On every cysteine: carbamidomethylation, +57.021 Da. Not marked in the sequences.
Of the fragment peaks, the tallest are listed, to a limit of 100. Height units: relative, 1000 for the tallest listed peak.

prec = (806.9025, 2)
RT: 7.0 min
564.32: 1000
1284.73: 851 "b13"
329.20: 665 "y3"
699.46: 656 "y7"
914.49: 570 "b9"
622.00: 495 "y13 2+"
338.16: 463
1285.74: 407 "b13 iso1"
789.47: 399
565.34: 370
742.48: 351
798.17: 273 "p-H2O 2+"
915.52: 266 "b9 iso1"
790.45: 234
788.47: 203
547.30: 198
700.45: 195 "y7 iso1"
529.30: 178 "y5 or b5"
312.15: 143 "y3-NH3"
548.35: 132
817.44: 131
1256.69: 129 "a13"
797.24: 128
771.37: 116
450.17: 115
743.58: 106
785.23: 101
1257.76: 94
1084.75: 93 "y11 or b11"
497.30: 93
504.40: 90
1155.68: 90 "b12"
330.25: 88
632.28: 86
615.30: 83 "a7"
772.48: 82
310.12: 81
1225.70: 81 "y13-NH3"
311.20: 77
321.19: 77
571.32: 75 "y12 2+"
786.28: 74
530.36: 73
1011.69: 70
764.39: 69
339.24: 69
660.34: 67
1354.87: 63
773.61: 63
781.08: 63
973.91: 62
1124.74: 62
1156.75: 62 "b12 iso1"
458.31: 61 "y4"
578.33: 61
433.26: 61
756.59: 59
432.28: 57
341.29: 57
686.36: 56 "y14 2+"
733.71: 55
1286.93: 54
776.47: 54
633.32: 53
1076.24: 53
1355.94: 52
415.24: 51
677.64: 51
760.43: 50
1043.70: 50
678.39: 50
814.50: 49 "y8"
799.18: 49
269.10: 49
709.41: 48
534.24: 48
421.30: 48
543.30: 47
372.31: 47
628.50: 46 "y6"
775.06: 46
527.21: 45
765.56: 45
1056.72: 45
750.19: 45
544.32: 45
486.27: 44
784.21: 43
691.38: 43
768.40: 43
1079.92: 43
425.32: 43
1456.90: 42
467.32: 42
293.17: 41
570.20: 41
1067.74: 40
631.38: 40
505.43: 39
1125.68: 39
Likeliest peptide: LQETGGGRDAVAEPGR
Probability: 0.99
Formula: C65H109N23O25; Monoisotopic mass: 1611.7965 Da; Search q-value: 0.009; Protein: Fungal lipase-type domain-containing protein (Tb09.211.4580, Q38D50); Location: 181-196; Taxon: Trypanosoma brucei; Precursor neutral mass: 1611.790 Da; Order taken from the database: L1-Q2, G5-R8, V11-A12, P14-R16

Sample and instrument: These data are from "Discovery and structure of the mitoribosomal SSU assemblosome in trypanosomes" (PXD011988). The sample material stems from Trypanosoma brucei brucei TREU927. Reduction (TCEP), alkylation (iodoacetamide), Lys-C and trypsin digestion, Sep-Pak tC18 cleanup; LC-MS/MS on LTQ Orbitrap Elite, 120,000 resolution MS1, ion trap fragmentation. Recorded for this sample: strain: TREU927; material: affinity-purified mitoribosomal small subunit assembly intermediate. Protein cleavage by trypsin. Instrument | LTQ Orbitrap Elite. Low-resolution MS/MS; allow 0.5 m/z on fragment masses.